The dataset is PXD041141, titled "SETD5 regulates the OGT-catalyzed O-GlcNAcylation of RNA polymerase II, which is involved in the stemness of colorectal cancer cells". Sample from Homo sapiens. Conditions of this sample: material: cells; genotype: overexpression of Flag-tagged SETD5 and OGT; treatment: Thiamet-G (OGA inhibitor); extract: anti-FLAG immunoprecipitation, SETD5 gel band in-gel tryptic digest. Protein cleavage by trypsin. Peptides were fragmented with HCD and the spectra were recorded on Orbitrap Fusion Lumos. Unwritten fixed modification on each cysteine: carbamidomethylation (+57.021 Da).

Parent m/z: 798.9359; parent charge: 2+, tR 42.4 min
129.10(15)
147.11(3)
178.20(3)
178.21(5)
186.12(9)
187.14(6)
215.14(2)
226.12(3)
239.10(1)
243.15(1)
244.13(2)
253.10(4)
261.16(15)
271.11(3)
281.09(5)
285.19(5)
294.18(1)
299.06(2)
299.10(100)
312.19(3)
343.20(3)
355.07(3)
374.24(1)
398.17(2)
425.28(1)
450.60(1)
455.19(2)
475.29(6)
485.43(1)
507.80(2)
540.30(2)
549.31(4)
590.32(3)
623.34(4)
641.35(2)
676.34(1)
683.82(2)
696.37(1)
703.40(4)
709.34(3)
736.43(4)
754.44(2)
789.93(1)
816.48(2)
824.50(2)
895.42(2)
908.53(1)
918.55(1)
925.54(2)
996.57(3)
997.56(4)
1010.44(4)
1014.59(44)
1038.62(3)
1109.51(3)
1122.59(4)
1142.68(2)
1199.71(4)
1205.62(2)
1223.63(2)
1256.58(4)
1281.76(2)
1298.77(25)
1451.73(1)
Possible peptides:
* EFVGKPTILDTINK plus a sodium ion in place of a proton (+21.982 Da), site not determined, 90%
Species: Homo sapiens
Peaks accounted for:
  129.10 y1-H2O
  147.11 y1
  186.12 internal-GK
  187.14 internal-TI-CO
  215.14 internal-TI
  243.15 y2-H2O
  244.13 y2-NH3
  261.16 y2
  271.11 a2
  281.09 b2-H2O
  285.19 internal-VGK
  294.18 internal-PTI-H2O
  299.10 b2
  312.19 internal-PTI
  374.24 y3
  398.17 b3
  425.28 internal-PTIL
  455.19 b4
  475.29 y4
  507.80 y9^2
  540.30 internal-PTILD
  590.32 y5
  641.35 internal-PTILDT
  703.40 y6
  789.93 p-H2O^2
  816.48 y7
  996.57 y9-H2O
  997.56 y9-NH3
  1014.59 y9
  1122.59 b10
  1142.68 y10
  1199.71 y11
  1205.62 b11-H2O
  1223.63 b11
  1298.77 y12